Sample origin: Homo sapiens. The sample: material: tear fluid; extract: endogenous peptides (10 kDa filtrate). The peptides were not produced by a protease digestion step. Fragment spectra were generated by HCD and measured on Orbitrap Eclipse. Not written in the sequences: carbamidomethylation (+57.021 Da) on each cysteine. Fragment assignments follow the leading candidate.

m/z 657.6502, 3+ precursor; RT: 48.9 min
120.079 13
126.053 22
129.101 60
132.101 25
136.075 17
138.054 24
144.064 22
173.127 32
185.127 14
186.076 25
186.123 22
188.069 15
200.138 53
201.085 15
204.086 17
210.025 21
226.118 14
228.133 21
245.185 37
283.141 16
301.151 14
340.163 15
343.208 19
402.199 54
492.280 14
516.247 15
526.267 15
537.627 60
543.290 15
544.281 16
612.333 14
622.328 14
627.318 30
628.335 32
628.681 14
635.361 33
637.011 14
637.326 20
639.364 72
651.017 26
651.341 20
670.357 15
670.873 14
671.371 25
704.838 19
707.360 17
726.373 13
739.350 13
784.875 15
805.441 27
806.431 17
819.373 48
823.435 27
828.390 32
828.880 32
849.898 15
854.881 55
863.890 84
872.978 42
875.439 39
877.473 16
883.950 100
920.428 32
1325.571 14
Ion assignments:
* 132.101 = y1+
* 245.185 = y2+
* 301.151 = b3+
* 402.199 = b4+
* 627.318 = b7+
* 726.373 = b8+
* 704.838 = b14++
* 863.890 = b17++
* 920.428 = b18++
* 283.141 = b3-H2O+
* 819.373 = b16-H2O++
* 854.881 = b17-H2O++
* 226.118 = internal PGA
* 228.133 = internal GAV
Peptide call: DGKTPGAVNACHLSCSALL (0.90)
Mods: only the fixed ones; Elemental formula: C81H135N25O28S2; Cleavages seen: 7 of 18; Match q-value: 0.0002; Measured neutral mass: 1969.929 Da